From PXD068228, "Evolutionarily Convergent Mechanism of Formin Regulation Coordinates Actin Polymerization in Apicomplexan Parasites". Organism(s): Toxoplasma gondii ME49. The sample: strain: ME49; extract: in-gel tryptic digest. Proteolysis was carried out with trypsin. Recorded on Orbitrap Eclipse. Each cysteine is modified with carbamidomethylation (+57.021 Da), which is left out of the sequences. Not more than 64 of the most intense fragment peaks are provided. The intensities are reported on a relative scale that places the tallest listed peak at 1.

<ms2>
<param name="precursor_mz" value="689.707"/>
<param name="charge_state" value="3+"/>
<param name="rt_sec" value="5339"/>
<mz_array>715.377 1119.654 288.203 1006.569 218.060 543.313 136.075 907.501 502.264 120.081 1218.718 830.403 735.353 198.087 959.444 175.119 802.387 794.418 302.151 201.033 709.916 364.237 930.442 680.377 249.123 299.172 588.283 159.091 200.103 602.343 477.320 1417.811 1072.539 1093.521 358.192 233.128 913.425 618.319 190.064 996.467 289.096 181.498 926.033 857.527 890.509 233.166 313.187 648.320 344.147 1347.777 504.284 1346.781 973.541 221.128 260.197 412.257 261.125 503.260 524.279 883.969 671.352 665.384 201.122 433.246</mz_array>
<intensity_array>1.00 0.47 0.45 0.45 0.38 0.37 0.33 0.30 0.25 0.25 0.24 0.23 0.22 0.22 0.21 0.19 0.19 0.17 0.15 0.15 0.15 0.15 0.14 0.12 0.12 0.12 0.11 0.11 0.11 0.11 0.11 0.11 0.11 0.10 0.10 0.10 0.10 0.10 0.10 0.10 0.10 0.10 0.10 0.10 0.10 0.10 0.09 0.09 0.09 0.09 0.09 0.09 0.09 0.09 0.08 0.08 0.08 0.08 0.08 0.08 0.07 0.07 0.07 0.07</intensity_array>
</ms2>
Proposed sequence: GCATFLAQVIVLNHPGEIK, probability 0.99
Modified residues: only the fixed ones
Elemental formula: C93H151N25O26S
Calculated monoisotopic mass: 2066.0983 Da
Matched intensity: 36%
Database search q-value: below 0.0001
Protein: Elongation factor 1-alpha (TGME49_286420, A0A125YKL3)
Protein's organism: Toxoplasma gondii
Marked peaks: y2 +IK (260.197) | y5 +PGE (543.313) | y6 +H (680.377) | y7 +N (794.418) | y8 +L (907.501) | y9 +V (1006.569) | y10 +I (1119.654) | y11 +V (1218.718) | y12 +Q (1346.781) | y13 +A (1417.811) | b2 +GC (218.060) | b3 +A (289.096) | y12-NH3(2+) (665.384) | a2 (190.064) | internal AQV (299.172) | internal LAQ (313.187) | internal LAQV (412.257) | internal ATFL (433.246) | immonium F (120.081) | y12 13C (1347.777)
Likely interfering peptide: AAGGALM[Oxidation]FPYLEDPNTDIR/3 at m/z 689.67, with y1 (175.119) | b3 (200.103) | y2 (288.203) | b7 (588.283) | y5 (618.319) | y6 (715.377) | b8 (735.353) | y7 (830.403) | y8 (959.444)